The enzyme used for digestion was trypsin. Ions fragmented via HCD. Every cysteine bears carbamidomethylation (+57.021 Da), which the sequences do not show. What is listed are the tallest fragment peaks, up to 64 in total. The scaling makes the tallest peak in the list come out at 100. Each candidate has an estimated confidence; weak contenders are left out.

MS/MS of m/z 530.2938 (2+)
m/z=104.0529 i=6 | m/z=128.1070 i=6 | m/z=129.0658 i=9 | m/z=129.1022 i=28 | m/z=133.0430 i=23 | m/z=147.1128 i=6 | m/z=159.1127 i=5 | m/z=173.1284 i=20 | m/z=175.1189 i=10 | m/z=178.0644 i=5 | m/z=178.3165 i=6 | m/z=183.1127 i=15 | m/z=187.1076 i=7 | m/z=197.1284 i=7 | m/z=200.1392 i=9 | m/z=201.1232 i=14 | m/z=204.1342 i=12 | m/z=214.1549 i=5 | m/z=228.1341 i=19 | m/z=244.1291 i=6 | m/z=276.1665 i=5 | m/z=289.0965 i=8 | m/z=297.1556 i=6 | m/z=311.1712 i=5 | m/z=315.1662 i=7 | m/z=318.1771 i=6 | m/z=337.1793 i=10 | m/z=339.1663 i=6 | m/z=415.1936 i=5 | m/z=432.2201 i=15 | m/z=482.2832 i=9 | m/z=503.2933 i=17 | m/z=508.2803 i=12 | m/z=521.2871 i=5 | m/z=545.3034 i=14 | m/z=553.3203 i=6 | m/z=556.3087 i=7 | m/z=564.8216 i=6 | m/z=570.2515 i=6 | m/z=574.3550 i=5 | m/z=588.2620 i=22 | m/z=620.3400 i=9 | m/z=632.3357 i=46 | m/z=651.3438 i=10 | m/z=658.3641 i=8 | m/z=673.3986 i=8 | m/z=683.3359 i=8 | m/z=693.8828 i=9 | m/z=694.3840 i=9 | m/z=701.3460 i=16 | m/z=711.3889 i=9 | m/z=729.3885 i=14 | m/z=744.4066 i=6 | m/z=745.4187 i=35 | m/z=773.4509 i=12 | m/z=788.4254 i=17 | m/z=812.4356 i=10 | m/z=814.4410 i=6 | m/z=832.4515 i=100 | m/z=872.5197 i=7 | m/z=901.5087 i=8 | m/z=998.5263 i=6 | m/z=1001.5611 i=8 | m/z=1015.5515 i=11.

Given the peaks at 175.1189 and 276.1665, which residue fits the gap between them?
Delta = 101.0476; match: threonine (T) (residue mass 101.0477).

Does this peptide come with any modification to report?
The answer is no.

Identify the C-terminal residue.
Residue: arginine (R).

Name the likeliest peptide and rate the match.
AGVSLENITR [99%]

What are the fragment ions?
175.12 (y1) | 276.17 (y2) | 503.29 (y4) | 632.34 (y5) | 745.42 (y6) | 832.45 (y7) | 129.07 (b2) | 228.13 (b3) | 315.17 (b4) | 814.44 (y7-H2O) | 297.16 (b4-H2O) | 200.14 (a3) | 521.29 (precursor-H2O(2+)) | 244.13 (internal GVS)
Probable co-eluting peptide: GDNWDGMTGTAGIHR/3 at m/z 529.90, with 482.28 (y4) | 553.32 (y5) | 711.39 (y7) | 812.44 (y8)